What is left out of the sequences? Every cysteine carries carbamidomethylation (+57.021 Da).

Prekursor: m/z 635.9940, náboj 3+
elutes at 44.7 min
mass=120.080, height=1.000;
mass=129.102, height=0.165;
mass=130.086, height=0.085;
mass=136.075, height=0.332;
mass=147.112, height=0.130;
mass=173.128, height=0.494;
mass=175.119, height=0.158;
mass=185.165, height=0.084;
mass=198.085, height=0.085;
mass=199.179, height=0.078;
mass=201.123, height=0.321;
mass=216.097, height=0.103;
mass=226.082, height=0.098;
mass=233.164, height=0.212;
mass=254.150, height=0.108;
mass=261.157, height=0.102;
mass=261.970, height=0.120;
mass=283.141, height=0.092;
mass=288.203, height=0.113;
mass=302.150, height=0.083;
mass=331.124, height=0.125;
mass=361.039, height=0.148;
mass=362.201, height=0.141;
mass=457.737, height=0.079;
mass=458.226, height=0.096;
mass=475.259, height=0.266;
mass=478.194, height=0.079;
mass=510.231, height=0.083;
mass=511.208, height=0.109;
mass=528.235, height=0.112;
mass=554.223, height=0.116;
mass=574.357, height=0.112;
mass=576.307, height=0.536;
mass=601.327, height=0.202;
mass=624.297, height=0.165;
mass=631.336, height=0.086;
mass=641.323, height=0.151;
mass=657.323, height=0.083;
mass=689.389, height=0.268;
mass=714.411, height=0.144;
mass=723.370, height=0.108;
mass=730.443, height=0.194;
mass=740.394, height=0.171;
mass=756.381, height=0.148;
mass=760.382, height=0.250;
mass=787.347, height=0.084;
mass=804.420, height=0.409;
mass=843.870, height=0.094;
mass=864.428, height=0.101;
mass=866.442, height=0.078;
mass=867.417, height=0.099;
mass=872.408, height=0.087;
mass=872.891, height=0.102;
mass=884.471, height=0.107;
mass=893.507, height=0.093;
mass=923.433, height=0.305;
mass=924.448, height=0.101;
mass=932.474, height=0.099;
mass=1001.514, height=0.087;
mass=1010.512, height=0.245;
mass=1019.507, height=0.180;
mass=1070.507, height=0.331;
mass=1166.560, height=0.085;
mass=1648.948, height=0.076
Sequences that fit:
1) QNGEVIVFSQDLTTAQR [secure]
PTMs: none | Molecular formula: C81H132N24O29 | Monoisotopic mass: 1904.9592 Da | Intensity explained: 41% | Bond coverage: 10 of 16 | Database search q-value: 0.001 | Protein match: Anamorsin homolog (T20B12.7, P41847) | Observed mass: 1904.960 Da
Peak identities: y1 (175.119) | y4 (475.259) | y5 (576.307) | y6 (689.389) | y7 (804.420) | y8 (932.474) | y9 (1019.507) | y10 (1166.560) | b5 (528.235) | b6 (641.323) | b7 (740.394) | y8-18^2 (457.737) | y8-17^2 (458.226) | b2-17 (226.082) | b5-18 (510.231) | b5-17 (511.208) | b6-17 (624.297) | b7-17 (723.370) | int(SQD) (331.124) | int(FSQD) (478.194) | imm(F) (120.080)

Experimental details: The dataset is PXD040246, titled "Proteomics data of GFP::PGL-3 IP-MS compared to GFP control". organism=Caenorhabditis elegans. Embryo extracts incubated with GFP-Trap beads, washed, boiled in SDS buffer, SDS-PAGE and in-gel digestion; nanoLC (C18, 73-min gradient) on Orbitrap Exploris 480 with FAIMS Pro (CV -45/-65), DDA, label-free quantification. The sample: material: embryos; treatment: heat stress (26 °C); extract: GFP-Trap immunoprecipitation. The digest was prepared with trypsin. Acquisition details: instrument Orbitrap Exploris 480, fragmentation HCD.